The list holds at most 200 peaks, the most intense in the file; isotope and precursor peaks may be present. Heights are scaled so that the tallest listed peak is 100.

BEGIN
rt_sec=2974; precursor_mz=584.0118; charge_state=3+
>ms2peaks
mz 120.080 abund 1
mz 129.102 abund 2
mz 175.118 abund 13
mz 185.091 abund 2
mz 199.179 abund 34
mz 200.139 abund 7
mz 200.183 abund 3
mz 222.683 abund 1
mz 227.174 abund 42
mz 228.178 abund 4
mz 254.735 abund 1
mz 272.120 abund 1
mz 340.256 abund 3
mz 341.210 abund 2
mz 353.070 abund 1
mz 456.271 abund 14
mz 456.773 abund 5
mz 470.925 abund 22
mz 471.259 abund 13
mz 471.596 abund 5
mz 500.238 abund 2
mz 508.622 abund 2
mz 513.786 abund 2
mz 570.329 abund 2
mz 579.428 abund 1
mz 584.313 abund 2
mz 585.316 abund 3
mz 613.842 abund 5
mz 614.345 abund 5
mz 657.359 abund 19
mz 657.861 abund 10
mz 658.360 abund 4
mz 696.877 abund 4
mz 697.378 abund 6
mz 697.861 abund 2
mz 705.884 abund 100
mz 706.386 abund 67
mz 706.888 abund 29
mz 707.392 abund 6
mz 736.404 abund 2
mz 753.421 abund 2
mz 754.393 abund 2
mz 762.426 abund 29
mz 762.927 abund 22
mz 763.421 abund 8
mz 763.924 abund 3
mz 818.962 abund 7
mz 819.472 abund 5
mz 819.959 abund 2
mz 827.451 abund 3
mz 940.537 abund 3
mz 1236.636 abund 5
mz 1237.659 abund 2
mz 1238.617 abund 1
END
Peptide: ILLPSSLDIGRPVVDR (confidence 0.99)
Modifications: none | Share of listed intensity explained: 88% | Cleavages seen: 9 of 15 | From protein: Sop-2-related protein 1 (sor-1, P34619) | Precursor neutral mass: 1749.014 Da | Residues whose order the peaks leave open: I9-D15
Peak labels:
mz,ion
175.118,y1
456.271,y8²⁺
513.786,y9²⁺
570.329,y10²⁺
613.842,y11²⁺
657.359,y12²⁺
705.884,y13²⁺
470.925,y13³⁺
762.426,y14²⁺
508.622,y14³⁺
818.962,y15²⁺
227.174,b2
340.256,b3
696.877,y13-H2O²⁺
697.378,y13-NH3²⁺
753.421,y14-H2O²⁺
199.179,a2
185.091,int PS
272.120,int PSS
200.183,a2 13C
228.178,b2 13C
456.773,y8²⁺ 13C
471.259,y13³⁺ 13C
471.596,y13³⁺ 13C2
614.345,y11²⁺ 13C
657.861,y12²⁺ 13C
658.360,y12²⁺ 13C2
706.386,y13²⁺ 13C
706.888,y13²⁺ 13C2
707.392,y13²⁺ 13C3
762.927,y14²⁺ 13C

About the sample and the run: organism=Caenorhabditis elegans. Recorded for this sample: material: embryos; treatment: heat stress (26 °C); extract: GFP-Trap immunoprecipitation. Cleavage enzyme: trypsin. Which instrument and fragmentation? Orbitrap Exploris 480 and HCD.